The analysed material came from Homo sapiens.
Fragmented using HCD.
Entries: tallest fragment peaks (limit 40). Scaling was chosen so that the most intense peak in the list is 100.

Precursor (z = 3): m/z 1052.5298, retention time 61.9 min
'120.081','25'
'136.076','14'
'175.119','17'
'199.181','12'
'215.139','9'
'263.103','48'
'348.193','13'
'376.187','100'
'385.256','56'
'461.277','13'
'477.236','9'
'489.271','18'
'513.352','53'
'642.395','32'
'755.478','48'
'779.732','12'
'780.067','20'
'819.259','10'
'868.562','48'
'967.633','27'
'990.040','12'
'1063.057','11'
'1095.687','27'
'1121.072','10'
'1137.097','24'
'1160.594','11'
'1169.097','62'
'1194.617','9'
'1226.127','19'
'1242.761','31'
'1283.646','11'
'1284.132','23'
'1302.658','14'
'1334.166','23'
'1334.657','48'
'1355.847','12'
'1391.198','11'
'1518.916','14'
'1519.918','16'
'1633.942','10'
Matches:
1) FDIITDNPDM[+15.9949]NTEDYLFQVILEKPIR (confidence 99%)
Precursor error: +4.5 ppm | Organism: Homo sapiens | Precursor neutral mass: 3154.568 Da
Peaks accounted for:
m/z 120.081: imm. F
m/z 136.076: imm. Y
m/z 175.119: y1
m/z 215.139: int IT
m/z 263.103: b2
m/z 348.193: a3
m/z 376.187: b3
m/z 385.256: y3
m/z 461.277: a4
m/z 489.271: b4
m/z 513.352: y4
m/z 642.395: y5
m/z 755.478: y6
m/z 868.562: y7
m/z 967.633: y8
m/z 1063.057: y17 2+
m/z 1095.687: y9
m/z 1137.097: y19-CH4SO 2+
m/z 1160.594: y19-NH3 2+
m/z 1169.097: y19 2+
m/z 1226.127: y20 2+
m/z 1242.761: y10
m/z 1283.646: y21 2+
m/z 1334.166: y22 2+
m/z 1334.657: y22 2+ isotope
m/z 1355.847: y11
m/z 1518.916: y12
m/z 1519.918: y12 isotope
m/z 1633.942: y13